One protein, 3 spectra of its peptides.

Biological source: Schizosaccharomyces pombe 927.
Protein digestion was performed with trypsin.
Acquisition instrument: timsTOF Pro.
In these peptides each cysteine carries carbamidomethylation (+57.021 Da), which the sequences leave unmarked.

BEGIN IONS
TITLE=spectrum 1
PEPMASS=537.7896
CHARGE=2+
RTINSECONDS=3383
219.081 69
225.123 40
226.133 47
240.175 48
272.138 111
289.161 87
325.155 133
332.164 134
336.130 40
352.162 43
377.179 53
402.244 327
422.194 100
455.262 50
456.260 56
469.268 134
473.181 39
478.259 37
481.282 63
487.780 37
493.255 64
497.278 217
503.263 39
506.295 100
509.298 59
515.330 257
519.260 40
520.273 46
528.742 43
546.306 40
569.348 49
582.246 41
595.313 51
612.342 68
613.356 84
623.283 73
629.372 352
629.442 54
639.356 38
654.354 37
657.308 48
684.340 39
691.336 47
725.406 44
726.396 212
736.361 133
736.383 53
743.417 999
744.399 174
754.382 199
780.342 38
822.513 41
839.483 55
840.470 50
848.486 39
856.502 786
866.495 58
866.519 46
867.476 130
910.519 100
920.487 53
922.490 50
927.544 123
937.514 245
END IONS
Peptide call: M[Oxidation]ALNNLLNR
Confidence: 0.99
Not ruled out: n/a
Peak identities: b2 = 219.081, y2-NH3 = 272.138, y2 = 289.161, b3 = 332.164, y3 = 402.244, int LNNL = 455.262, y4 = 515.330, y5-NH3 = 612.342, y5 = 629.372, y6-NH3 = 726.396, y6 = 743.417, y7-NH3 = 839.483, y7 = 856.502, y8-NH3 = 910.519, y8 = 927.544

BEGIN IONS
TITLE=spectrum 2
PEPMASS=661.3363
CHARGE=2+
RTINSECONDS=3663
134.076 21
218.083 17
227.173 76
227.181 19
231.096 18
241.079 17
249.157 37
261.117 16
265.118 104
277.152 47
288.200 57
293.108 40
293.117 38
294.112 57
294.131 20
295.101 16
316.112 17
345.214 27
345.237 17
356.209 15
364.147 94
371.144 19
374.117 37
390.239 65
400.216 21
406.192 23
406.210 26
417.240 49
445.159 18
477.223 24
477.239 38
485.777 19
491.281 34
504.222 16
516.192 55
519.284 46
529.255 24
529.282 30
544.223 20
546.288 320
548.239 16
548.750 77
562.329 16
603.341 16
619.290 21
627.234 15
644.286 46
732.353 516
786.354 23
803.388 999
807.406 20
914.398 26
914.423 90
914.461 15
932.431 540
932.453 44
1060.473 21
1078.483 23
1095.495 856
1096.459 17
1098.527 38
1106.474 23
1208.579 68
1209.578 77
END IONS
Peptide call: ILYEAADEELR
Confidence: 0.99
Not ruled out: n/a
Peak identities: b2 = 227.173, int LY-CO = 249.157, int LY = 277.152, y2 = 288.200, int ADE = 316.112, int YEA = 364.147, int DEE = 374.117, b3 = 390.239, y3-NH3 = 400.216, int ADEE = 445.159, b4 = 519.284, y4 = 546.288, y5-NH3 = 644.286, y6 = 732.353, y7 = 803.388, y8-H2O = 914.423, y8 = 932.431, y9 = 1095.495, y10 = 1208.579, y10 M+1 = 1209.578

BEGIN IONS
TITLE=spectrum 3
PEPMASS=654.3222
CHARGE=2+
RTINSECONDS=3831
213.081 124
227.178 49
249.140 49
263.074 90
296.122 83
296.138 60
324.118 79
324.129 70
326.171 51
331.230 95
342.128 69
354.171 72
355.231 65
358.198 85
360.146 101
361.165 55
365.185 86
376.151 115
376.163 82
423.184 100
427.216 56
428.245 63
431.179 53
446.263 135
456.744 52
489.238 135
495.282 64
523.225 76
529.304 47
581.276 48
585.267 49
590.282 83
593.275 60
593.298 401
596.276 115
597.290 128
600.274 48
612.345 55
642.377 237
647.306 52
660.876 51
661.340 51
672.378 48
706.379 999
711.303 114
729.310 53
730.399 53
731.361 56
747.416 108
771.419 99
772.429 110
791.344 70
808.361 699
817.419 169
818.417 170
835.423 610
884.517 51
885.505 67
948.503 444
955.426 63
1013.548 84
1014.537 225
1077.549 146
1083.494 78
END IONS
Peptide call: ETELELM[Oxidation]DIAK
Confidence: 0.99
Not ruled out: n/a
Peak identities: y3 = 331.230, b3-H2O = 342.128, b3 = 360.146, int LM[Oxidation]D = 376.151, y4-H2O = 428.245, y4 = 446.263, int LM[Oxidation]DI = 489.238, y5 = 593.298, y6-CH4SO = 642.377, y6 = 706.379, y7-CH4SO = 771.419, y7-H2O = 817.419, y7-H2O M+1 = 818.417, y7 = 835.423, y8 = 948.503, y9-CH4SO = 1013.548, y9 = 1077.549

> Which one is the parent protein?
Translocation protein sec66 (sec66, Q9UUA4).

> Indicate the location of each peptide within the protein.
MALNNLLNR (88-96), ETELELMDIAK (113-123), ILYEAADEELR (172-182).

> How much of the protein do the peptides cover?
Together they cover 31 out of 192 residues (16%).